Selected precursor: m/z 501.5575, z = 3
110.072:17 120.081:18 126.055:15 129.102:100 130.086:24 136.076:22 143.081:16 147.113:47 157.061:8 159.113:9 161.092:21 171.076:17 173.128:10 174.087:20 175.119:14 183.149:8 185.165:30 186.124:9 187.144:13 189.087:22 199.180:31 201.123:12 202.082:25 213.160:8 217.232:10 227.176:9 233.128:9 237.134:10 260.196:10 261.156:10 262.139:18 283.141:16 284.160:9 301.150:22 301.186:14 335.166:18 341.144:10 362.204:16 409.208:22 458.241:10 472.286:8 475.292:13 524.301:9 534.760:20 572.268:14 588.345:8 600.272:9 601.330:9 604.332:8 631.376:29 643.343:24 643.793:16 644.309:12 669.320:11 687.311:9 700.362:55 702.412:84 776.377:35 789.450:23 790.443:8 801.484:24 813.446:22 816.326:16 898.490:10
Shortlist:
- ESSMERNPYFDK, confident, 99%
PTMs: none | Calculated mass: 1501.6507 Da | Explained intensity: 32% | Protein match: Trinucleotide repeat-containing gene 6A protein (Tnrc6a, Q3UHK8) | Location: 1253-1264 | Species: Mus musculus
Assignments: 120.08 -> immonium F, 129.10 -> y1-H2O, 130.09 -> y1-NH3, 136.08 -> immonium Y, 147.11 -> y1, 189.09 -> a2, 262.14 -> y2, 335.17 -> y5²⁺, 409.21 -> y3, 534.76 -> y8²⁺, 572.27 -> y4, 600.27 -> y9²⁺, 643.79 -> y10²⁺, 669.32 -> y5, 687.31 -> y11²⁺, 816.33 -> b7-H2O
Probably co-isolated: NSVAGVLTNK/2 at m/z 501.78, with 202.08 -> b2, 261.16 -> y2, 301.15 -> b3, 362.20 -> y3, 631.38 -> y6, 702.41 -> y7, 801.48 -> y8

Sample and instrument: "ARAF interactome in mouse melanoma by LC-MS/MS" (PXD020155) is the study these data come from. This one is from Mus musculus. The sample: strain: NRAS-mutated mouse melanoma cells; material: cultured melanoma cells; medium: HAM F-12 with 10% fetal bovine serum; extract: anti-ARAF immunoprecipitation, on-bead tryptic digest. Digested with trypsin. The instrument was Q Exactive HF-X, and the fragmentation method was HCD.